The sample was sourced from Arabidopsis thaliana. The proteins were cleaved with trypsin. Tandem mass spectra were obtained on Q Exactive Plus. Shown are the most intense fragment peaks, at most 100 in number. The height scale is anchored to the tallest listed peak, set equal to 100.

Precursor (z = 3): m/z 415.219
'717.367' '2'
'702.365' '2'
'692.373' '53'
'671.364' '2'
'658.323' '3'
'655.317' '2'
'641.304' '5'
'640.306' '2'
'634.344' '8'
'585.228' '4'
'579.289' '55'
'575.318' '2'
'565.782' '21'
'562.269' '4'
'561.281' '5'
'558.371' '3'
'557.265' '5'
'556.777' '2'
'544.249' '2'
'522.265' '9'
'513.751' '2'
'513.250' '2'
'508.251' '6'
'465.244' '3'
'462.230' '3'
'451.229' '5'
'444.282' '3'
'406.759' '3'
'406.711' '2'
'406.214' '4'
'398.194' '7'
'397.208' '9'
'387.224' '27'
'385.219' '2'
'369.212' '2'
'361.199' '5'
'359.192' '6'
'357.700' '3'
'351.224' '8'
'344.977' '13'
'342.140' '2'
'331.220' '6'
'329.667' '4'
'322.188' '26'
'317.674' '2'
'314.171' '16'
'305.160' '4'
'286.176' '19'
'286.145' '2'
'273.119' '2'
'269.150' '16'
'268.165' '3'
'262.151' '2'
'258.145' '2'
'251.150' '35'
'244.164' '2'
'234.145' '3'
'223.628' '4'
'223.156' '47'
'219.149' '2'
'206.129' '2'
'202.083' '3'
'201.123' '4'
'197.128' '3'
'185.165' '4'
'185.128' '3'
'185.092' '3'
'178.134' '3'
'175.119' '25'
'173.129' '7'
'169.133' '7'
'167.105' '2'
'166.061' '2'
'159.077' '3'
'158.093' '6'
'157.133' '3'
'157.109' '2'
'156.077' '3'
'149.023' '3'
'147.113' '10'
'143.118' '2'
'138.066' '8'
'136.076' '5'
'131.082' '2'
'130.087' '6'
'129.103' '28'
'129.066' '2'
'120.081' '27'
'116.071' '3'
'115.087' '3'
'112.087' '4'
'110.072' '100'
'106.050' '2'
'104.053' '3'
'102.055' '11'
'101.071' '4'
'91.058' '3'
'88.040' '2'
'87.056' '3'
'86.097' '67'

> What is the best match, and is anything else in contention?
ISNGTLPDDRR, 99%

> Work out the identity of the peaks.
imm(L/I) = 86.10, imm(N) = 87.06, imm(D) = 88.04, imm(R-NH3) = 112.09, y1-H2O = 157.11, y1-NH3 = 158.09, a2 = 173.13, y1 = 175.12, b2 = 201.12, y3(2+) = 223.63, int. NGT = 273.12, y5(2+) = 329.67, y2 = 331.22, int. GTLP = 369.21, y8(2+) = 465.24, y9-NH3(2+) = 513.75, y9(2+) = 522.27, y4-NH3 = 544.25, y10-H2O(2+) = 556.78, y10-NH3(2+) = 557.27, y10(2+) = 565.78, y5-NH3 = 641.30, y5 = 658.32

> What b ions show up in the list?
b2.